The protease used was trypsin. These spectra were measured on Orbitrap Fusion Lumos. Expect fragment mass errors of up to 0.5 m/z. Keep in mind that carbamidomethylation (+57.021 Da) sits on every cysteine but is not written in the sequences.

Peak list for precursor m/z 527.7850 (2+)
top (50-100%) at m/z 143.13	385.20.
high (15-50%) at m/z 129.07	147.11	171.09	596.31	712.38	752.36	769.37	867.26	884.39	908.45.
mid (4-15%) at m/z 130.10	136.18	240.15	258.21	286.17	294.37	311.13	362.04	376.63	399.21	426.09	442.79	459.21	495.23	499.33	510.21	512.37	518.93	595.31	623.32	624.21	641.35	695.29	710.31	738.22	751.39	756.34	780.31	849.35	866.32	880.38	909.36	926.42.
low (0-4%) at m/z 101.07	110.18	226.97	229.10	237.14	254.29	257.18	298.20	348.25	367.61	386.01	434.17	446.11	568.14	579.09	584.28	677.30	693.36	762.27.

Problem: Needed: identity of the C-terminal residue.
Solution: Lysine, written K.

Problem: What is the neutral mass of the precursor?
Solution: With 1.00728 as the proton mass, (m/z − 1.00728) × 2 = 1053.555 Da.

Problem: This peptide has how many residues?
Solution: Its length is 10 residues.

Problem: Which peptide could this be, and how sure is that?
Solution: GLDGPRPSQK - 99%

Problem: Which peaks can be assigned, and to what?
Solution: {"y_1": 147.11, "y_3": 362.04, "y_4": 459.21, "y_6": 712.38, "y_7": 769.37, "y_7(2+)": 385.20, "y_8": 884.39, "y_8(2+)": 442.79, "y_9(2+)": 499.33, "b_2": 171.09, "b_3": 286.17, "b_6": 596.31, "b_7": 693.36, "b_8": 780.31, "b_9": 908.45, "y_1-18": 129.07, "y_2-18": 257.18, "y_6-17": 695.29, "y_7-18": 751.39, "b_8-18": 762.27, "a_2": 143.13, "y_7-17 or a_8": 752.36, "precursor-18(2+)": 518.93, "b_9+i": 909.36}

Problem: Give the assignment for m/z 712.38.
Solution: m/z 712.38 corresponds to y_6, i.e. the last 6 residues (PRPSQK), charge 1+.

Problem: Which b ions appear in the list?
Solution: b2, b3, b6, b7, b8 and b9.